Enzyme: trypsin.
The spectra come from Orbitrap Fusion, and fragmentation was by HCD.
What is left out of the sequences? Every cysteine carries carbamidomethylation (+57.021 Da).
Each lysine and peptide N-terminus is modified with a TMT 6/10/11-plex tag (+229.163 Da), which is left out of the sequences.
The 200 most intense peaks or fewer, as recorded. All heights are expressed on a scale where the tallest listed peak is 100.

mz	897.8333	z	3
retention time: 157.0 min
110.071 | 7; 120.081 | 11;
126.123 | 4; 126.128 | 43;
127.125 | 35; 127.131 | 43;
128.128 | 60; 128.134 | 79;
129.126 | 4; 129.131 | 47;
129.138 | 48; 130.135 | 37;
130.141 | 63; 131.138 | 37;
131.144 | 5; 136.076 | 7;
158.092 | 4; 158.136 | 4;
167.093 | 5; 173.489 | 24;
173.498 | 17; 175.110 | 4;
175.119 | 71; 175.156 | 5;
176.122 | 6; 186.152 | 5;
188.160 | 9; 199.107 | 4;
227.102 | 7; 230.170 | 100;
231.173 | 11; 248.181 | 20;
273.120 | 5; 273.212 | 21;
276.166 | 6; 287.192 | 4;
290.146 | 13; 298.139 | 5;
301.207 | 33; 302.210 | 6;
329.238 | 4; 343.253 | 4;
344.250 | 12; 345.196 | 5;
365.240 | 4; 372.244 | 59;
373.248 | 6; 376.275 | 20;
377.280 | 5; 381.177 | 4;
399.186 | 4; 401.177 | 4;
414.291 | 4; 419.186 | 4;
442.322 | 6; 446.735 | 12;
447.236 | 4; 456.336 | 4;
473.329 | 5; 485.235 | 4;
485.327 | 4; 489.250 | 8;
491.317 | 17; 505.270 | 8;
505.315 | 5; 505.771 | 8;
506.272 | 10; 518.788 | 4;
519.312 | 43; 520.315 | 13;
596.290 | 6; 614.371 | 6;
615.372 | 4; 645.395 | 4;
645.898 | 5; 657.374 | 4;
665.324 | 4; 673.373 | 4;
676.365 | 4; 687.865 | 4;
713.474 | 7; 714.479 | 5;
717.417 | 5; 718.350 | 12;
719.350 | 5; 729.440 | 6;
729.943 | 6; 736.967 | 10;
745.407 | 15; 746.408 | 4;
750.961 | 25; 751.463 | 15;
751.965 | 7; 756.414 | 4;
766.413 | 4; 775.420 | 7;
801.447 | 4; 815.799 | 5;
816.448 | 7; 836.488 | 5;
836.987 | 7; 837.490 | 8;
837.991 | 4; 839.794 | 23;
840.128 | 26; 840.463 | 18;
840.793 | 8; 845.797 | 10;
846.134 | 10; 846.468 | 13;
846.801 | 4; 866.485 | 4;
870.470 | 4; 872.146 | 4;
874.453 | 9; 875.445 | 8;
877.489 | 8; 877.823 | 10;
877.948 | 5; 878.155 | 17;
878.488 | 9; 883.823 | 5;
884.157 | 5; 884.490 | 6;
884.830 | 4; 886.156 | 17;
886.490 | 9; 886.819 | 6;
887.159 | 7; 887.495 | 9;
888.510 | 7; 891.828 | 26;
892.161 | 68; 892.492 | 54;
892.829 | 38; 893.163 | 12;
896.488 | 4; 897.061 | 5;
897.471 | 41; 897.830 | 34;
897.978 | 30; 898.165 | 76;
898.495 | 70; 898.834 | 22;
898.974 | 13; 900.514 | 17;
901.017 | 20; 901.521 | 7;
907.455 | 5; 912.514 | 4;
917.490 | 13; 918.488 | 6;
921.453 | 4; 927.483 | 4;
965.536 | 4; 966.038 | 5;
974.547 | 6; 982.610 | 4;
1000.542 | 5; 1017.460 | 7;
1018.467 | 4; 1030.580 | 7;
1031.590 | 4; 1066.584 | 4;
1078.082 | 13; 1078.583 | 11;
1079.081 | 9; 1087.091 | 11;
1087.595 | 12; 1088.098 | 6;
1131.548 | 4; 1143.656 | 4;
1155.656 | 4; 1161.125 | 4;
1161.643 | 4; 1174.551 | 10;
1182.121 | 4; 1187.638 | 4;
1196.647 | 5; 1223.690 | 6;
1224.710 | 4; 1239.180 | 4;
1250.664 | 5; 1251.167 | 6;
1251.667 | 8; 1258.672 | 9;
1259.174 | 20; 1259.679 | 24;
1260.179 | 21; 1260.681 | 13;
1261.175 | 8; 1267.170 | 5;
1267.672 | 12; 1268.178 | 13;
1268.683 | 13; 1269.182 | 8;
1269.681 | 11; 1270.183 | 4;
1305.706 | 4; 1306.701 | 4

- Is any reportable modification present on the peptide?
  No, there is none to report.

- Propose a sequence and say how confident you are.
  AAFPEATIIKPSDIFGREDR, probability 0.99

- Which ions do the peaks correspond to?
  175.119 → y(1)
290.146 → y(2)
419.186 → y(3)
446.735 → y(7)^2+
596.290 → y(10)^2+
1087.091 → y(17)^2+
301.207 → b(1)
372.244 → b(2)
519.312 → b(3)
745.407 → b(5)
816.448 → b(6)
917.490 → b(7)
1030.580 → b(8)
1143.656 → b(9)
750.961 → b(10)^2+
900.514 → b(13)^2+
158.092 → y(1)-NH3
273.120 → y(2)-NH3
401.177 → y(3)-H2O
874.453 → y(7)-H2O
1174.551 → y(10)-NH3
766.413 → y(11)-NH3^2+
965.536 → y(15)-NH3^2+
1078.082 → y(17)-H2O^2+
1187.638 → y(19)-NH3^2+
273.212 → a(1)
344.250 → a(2)
491.317 → a(3)
717.417 → a(5)
891.828 → prec-H2O^3+
892.161 → prec-NH3^3+
897.830 → prec^3+
199.107 → PE-CO internal
227.102 → PE internal
298.139 → PEA internal
399.186 → PEAT internal
657.374 → KPSD internal
120.081 → immonium F
230.170 → cleaved tag
126.123 → reporter ion
126.128 → reporter ion
127.125 → reporter ion
127.131 → reporter ion
128.128 → reporter ion
128.134 → reporter ion
129.126 → reporter ion
129.131 → reporter ion
129.138 → reporter ion
130.135 → reporter ion
130.141 → reporter ion
131.138 → reporter ion
131.144 → reporter ion
176.122 → y(1) iso1
231.173 → cleaved tag iso1
302.210 → b(1) iso1
373.248 → b(2) iso1
447.236 → y(7)^2+ iso1
520.315 → b(3) iso1
746.408 → b(5) iso1
751.463 → b(10)^2+ iso1
751.965 → b(10)^2+ iso2
892.492 → prec-NH3^3+ iso1
892.829 → prec-NH3^3+ iso2
893.163 → prec-NH3^3+ iso3
898.165 → prec^3+ iso1
898.495 → prec^3+ iso2
898.834 → prec^3+ iso3
901.017 → b(13)^2+ iso1
901.521 → b(13)^2+ iso2
918.488 → b(7) iso1
966.038 → y(15)-NH3^2+ iso1
1031.590 → b(8) iso1
1078.583 → y(17)-H2O^2+ iso1
1079.081 → y(17)-H2O^2+ iso2
1087.595 → y(17)^2+ iso1
1088.098 → y(17)^2+ iso2

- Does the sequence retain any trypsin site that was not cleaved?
  1, on the C-terminal side of R17.

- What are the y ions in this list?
  y1, y2, y3, y7, y10 and y17.

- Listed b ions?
  b1, b2, b3, b5, b6, b7, b8, b9, b10 and b13.

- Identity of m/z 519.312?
  The m/z 519.312 peak is b(3), meaning the first 3 residues (AAF), charge 1+.